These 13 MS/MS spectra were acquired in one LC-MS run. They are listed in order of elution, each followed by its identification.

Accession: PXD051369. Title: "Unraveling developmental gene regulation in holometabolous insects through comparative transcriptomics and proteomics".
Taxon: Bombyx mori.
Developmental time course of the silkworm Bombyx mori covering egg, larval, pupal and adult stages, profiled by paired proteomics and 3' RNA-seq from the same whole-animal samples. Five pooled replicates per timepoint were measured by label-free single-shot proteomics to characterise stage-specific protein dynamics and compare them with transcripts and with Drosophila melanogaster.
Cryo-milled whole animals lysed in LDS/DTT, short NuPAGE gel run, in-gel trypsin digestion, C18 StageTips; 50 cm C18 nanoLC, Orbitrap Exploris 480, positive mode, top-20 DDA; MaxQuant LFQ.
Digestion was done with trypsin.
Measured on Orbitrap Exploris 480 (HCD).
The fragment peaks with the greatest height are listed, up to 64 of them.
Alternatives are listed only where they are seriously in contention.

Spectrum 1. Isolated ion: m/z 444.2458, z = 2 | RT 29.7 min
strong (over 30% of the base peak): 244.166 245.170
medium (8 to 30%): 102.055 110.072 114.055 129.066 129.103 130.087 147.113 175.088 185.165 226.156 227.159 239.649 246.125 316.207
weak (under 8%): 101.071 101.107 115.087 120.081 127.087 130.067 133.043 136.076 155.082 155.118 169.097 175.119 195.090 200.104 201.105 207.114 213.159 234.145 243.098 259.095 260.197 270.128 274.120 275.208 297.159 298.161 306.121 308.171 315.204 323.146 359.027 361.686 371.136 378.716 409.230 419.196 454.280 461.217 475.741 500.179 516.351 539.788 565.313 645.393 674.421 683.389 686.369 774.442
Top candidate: [Acetyl]-AEEIQKK - high
Mass error: +1.2 ppm
Matched intensity: 21%
Organism: Bombyx mori
Peak labels: y_1-H2O 129.103 | y_1 147.113 | Imm-E 102.055 | y_1-NH3 130.087 | b_1 114.055 | Imm-Q 101.071 | y_6-H2O^2 378.716 | y_5 645.393 | y_2 275.208 | y_6 774.442 | y_4 516.351 | Imm-K 101.107 | b_2 243.098

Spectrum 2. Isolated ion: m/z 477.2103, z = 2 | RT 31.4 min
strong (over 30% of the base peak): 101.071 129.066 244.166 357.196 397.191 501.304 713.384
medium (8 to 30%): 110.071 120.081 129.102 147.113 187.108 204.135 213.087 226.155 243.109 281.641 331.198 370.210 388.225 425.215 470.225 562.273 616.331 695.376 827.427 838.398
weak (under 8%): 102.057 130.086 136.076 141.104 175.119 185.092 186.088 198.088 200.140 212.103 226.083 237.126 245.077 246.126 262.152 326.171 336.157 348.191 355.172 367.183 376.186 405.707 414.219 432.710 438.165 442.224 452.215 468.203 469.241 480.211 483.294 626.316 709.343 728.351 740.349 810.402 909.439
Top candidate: EDFHYSR - high
Mass error: +2.3 ppm
Matched intensity: 14%
Organism: Bombyx mori
Peak labels: y_3 425.215 | Imm-H 110.071 | y_4^2 281.641 | Imm-F 120.081 | y_4 562.273 | y_1 175.119 | y_5^2 355.172 | y_2 262.152 | parent-H2O^2 468.203 | Imm-Y 136.076 | b_2 245.077 | y_5 709.343 | a_1 102.057

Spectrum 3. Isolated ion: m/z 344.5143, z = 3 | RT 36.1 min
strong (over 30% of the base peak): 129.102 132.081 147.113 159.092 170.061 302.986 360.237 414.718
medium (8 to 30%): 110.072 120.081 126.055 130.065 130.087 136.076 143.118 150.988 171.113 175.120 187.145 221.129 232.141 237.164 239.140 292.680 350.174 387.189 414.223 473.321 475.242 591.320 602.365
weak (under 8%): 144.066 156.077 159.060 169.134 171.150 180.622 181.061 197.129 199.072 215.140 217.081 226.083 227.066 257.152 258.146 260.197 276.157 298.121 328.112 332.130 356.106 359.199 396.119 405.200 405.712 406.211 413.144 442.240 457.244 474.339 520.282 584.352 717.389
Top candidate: WQDELGRK - very high
Mass error: +1.4 ppm
Matched intensity: 35%
Organism: Bombyx mori
Peak labels: Imm-W 159.092 | y_3 360.237 | y_1 147.113 | y_1-H2O 129.102 | y_7-NH3^2 414.718 | y_1-NH3 130.087 | y_4 473.321 | y_5-H2O^2 292.680 | y_7-H2O^2 414.223 | y_4^2 237.164 | y_5 602.365 | y_6 717.389 | y_3^2 180.622 | y_6^2 359.199 | b_2-NH3 298.121 | y_5-H2O 584.352 | b_3-NH3 413.144

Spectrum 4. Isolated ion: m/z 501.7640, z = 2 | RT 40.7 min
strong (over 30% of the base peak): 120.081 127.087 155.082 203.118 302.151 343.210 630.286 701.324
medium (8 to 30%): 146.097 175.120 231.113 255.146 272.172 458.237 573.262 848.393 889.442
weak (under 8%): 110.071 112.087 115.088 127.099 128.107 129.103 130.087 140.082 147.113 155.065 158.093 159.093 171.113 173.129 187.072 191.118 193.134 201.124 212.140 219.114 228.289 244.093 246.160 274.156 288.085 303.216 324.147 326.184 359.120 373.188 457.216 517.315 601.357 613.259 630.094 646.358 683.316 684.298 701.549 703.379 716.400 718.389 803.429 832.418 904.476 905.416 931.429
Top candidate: LGEGEGALTR - high
Mass error: -0.7 ppm
Matched intensity: 6%
Peak labels: y_1 175.120 | y_9 889.442 | y_7 703.379 | y_5 517.315 | y_8 832.418 | b_2 171.113 | y_1-NH3 158.093 | y_6 646.358 | Imm-R-NH3 112.087

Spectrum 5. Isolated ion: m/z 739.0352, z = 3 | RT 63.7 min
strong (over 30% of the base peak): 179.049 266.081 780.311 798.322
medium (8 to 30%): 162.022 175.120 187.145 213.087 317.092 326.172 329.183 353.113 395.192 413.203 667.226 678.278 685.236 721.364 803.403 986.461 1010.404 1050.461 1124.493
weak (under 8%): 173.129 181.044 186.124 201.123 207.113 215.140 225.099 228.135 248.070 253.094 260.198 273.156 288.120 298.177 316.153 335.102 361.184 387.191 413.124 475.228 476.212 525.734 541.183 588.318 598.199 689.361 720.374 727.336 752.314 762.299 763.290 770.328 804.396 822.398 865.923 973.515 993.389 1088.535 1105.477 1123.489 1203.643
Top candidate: VTDAVSPDKDVDGLNTINEGR - high
Mass error: +3.3 ppm
Matched intensity: 10%
Peak labels: y_7 803.403 | y_1 175.120 | a_2 173.129 | b_2 201.123 | b_3 316.153 | b_4 387.191 | y_4 475.228 | y_9 973.515 | y_6 689.361 | y_10 1088.535 | y_3 361.184 | y_5 588.318

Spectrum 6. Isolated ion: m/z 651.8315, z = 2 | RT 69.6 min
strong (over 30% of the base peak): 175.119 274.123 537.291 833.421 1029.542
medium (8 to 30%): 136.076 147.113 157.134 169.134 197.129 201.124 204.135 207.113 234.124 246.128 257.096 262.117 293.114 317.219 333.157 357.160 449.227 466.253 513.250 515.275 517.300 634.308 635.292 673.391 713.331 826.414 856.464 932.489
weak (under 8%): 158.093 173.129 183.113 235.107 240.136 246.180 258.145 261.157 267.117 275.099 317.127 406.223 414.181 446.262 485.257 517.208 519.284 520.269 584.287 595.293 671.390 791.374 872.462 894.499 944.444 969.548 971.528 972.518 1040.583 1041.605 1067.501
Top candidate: LC[Carbamidomethyl]PVC[Carbamidomethyl]GVAEIGK - very high
Mass error: +1.0 ppm
Matched intensity: 37%
Peak labels: y_10 1029.542 | y_8 833.421 | b_2 274.123 | y_1 147.113 | y_10^2 515.275 | a_2 246.128 | y_7 673.391 | y_2 204.135 | internal C[Carbamidomethyl]PV 357.160 | y_9 932.489 | y_5 517.300 | y_3 317.219 | internal PVC[Carbamidomethyl]GV 513.250 | internal PVC[Carbamidomethyl]GVA 584.287 | internal VC[Carbamidomethyl]G 317.127 | internal PVC[Carbamidomethyl]G 414.181 | y_11^2 595.293 | y_4 446.262
Another precursor seems to contribute: NFAIGQGIQPTR, charge 2, m/z 651.35; its peaks: y_1 175.119 | b_2 262.117 | b_3 333.157 | y_6 671.390 | y_8 856.464 | y_9 969.548 | y_10 1040.583

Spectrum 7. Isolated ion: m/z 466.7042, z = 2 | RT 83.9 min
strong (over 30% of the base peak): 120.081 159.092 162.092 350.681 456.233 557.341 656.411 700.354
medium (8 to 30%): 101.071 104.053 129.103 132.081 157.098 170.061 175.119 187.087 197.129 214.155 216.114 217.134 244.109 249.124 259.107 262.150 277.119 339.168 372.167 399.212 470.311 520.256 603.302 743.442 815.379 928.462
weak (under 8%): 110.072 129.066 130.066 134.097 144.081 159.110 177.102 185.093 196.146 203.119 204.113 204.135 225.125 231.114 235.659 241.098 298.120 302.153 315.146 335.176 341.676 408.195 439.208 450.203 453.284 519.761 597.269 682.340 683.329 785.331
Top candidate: FGMFDMGK - high
Mass error: +0.7 ppm
Matched intensity: 13%
Organism: Bombyx mori
Peak labels: Imm-F 120.081 | b_2-H2O 187.087 | y_1-H2O 129.103 | Imm-M 104.053 | y_7 785.331 | y_5 597.269 | y_2 204.135 | y_3 335.176 | y_4 450.203 | a_2 177.102
Another precursor seems to contribute: VGWQIDPFGHSR, charge 3, m/z 466.90; its peaks: b_2 157.098 | y_1 175.119 | y_2 262.150 | y_3 399.212 | y_4 456.233 | y_5 603.302 | y_6 700.354 | y_7 815.379 | y_8 928.462

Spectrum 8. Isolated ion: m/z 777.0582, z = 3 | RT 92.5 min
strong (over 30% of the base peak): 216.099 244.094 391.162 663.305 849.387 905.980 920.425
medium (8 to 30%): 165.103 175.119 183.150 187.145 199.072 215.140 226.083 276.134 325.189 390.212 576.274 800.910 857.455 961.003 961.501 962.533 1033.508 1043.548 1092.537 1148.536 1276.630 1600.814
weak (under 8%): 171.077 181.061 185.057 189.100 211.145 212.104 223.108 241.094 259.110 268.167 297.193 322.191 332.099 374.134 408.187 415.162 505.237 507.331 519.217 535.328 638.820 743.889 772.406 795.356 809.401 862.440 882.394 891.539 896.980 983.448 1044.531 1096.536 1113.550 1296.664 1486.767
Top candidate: NEFQPIGGPIKDIAWSADSQR - very high
Mass error: +1.2 ppm
Matched intensity: 79%
Organism: Bombyx mori
Peak labels: y_17^2 905.980 | b_2 244.094 | y_8 920.425 | a_2 216.099 | y_7 849.387 | b_3 391.162 | y_6 663.305 | y_18-NH3^2 961.501 | y_3 390.212 | y_10 1148.536 | internal PI-CO 183.150 | y_15^2 800.910 | b_2-H2O 226.083 | y_1 175.119 | internal FQ 276.134 | y_9 1033.508 | y_11 1276.630 | y_5 576.274 | y_19^2 1043.548 | y_16^2 857.455 | internal PIGG 325.189 | y_15 1600.814 | y_18-H2O^2 961.003 | y_4 505.237 | y_13 1486.767 | internal PI 211.145 | y_11^2 638.820 | y_14^2 772.406 | b_3-NH3 374.134 | internal PIGGPI 535.328 | y_13^2 743.889 | y_17-H2O^2 896.980 | b_4 519.217 | b_12 1296.664 | internal PIG 268.167 | internal GGP 212.104

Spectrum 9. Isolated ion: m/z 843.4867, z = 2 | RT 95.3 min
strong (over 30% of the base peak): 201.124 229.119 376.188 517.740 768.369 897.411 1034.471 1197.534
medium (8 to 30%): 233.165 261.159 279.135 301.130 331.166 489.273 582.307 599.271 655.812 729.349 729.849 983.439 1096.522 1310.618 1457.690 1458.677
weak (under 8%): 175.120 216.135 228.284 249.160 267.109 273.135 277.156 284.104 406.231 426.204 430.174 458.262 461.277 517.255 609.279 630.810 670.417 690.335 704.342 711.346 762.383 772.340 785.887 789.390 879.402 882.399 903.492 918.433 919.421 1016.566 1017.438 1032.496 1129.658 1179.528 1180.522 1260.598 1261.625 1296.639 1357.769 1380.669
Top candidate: SKLEVLLQQLQATSK - high
Mass error: -8.0 ppm
Matched intensity: 4%
Organism: Bombyx mori
Peak labels: b_2 216.135 | y_9 1016.566 | y_12 1357.769 | y_10 1129.658 | y_4 406.231 | y_5-NH3 517.255 | b_6 670.417 | y_8 903.492 | b_4 458.262
Another precursor seems to contribute: LYNSILTGDYDSAVR, charge 2, m/z 843.93; its peaks: y_1 175.120 | b_2 277.156 | y_8 882.399 | y_9 983.439 | y_10 1096.522 | y_12 1296.639

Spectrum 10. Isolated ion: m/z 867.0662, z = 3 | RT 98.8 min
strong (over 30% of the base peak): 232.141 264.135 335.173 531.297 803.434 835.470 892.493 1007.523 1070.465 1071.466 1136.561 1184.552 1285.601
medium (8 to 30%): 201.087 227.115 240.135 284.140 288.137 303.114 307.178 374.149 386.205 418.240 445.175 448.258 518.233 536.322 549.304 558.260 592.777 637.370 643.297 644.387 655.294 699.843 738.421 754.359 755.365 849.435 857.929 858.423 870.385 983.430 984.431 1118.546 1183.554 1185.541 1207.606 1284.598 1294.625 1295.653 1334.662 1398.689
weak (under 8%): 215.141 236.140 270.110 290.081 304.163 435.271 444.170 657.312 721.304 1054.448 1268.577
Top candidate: EKQPWC[Carbamidomethyl]EFAESAEDGPTTTFLR - very high
Mass error: +2.7 ppm
Matched intensity: 34%
Organism: Bombyx mori
Peak labels: b_5^2 335.173 | y_8 892.493 | y_9 1007.523 | y_7 835.470 | y_10 1136.561 | b_2-H2O 240.135 | b_3 386.205 | y_5 637.370 | y_12 1294.625 | y_11 1207.606 | y_6 738.421 | y_7^2 418.240 | y_4 536.322 | y_10-H2O 1118.546 | internal DGP 270.110 | y_3 435.271 | internal PWC[Carbamidomethyl] 444.170

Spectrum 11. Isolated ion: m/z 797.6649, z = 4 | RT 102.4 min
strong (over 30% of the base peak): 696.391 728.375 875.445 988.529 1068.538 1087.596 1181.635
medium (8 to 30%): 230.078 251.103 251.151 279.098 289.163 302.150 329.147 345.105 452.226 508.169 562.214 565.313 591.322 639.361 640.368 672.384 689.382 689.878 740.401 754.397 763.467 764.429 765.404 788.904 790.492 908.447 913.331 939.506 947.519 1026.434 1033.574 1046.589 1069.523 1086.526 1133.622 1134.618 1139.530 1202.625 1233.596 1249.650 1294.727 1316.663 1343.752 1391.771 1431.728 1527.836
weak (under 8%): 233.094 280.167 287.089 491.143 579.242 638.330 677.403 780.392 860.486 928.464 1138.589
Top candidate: LHLQGTDYGTFLANEPSPLSVSTIDDKLR - high
Mass error: +3.4 ppm
Matched intensity: 19%
Organism: Bombyx mori
Peak labels: y_8 947.519 | y_12^2 672.384 | y_14^2 764.429 | y_10 13C 1134.618 | y_10 1133.622 | y_12 1343.752 | b_2 251.151 | y_9 1046.589 | b_11 1233.596 | b_10 1086.526 | y_14 1527.836 | y_7 860.486 | b_8 928.464
Another precursor seems to contribute: YDNDVLFYIYNR, charge 2, m/z 797.88; its peaks: b_2 279.098 | y_2 289.163 | y_3 452.226 | b_4 508.169 | y_4 565.313 | y_5 728.375 | y_6 875.445 | y_7 988.529 | y_8 1087.596 | y_9 1202.625 | y_10 1316.663

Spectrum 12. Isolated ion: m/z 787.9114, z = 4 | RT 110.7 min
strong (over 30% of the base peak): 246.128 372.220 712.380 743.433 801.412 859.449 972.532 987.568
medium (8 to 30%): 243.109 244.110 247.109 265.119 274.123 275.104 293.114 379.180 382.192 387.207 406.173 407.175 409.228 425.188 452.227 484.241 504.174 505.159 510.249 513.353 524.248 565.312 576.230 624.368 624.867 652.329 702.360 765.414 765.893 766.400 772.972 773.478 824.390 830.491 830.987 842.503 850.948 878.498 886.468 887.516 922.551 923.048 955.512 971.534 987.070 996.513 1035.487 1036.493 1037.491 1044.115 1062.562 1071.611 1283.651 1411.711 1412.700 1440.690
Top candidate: LMHQAALLGESIHEAVAYGWEVPSLDAIK - high
Mass error: +3.2 ppm
Matched intensity: 27%
Peak labels: y_7 743.433 | b_15^2 801.412 | y_7^2 372.220 | b_17^2 886.468 | b_16^2 850.948 | internal YGW 407.175 | y_8 842.503 | internal PSLDA 484.241 | y_9 971.534 | b_19^2 996.513 | b_14^2 13C 766.400 | b_7 765.414 | b_14^2 765.893 | b_3 382.192 | b_8 878.498 | b_6 652.329 | b_4 510.249

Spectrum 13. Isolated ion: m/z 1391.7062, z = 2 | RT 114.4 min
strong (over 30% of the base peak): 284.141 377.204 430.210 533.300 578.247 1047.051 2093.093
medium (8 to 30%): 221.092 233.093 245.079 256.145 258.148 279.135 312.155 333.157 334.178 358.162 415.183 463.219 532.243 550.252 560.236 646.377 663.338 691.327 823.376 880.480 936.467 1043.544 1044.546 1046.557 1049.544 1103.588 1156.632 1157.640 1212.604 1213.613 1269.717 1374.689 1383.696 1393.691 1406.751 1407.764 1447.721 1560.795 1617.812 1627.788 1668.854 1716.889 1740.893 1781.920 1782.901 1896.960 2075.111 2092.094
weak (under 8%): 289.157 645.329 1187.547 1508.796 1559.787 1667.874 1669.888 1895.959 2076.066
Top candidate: YGIEDIPVDLC[Carbamidomethyl]THLIYSFIGVTEK - very high
Mass error: +1.6 ppm
Matched intensity: 47%
Peak labels: b_5 578.247 | y_5 533.300 | y_3 377.204 | y_18 2092.094 | a_6 663.338 | b_5-H2O 560.236 | y_9 13C 1044.546 | y_9 1043.544 | b_3 334.178 | y_18^2 1046.557 | y_10 13C 1157.640 | y_8 880.480 | y_16 13C 1896.960 | internal IED 358.162 | internal GIED 415.183 | b_4 463.219 | b_6 691.327 | y_10 1156.632 | y_11 1269.717 | y_12 13C 1407.764 | internal PVD 312.155 | a_5 550.252 | y_12 1406.751 | y_2-H2O 258.148 | b_2 221.092 | y_6 646.377 | y_14 1667.874 | y_16 1895.959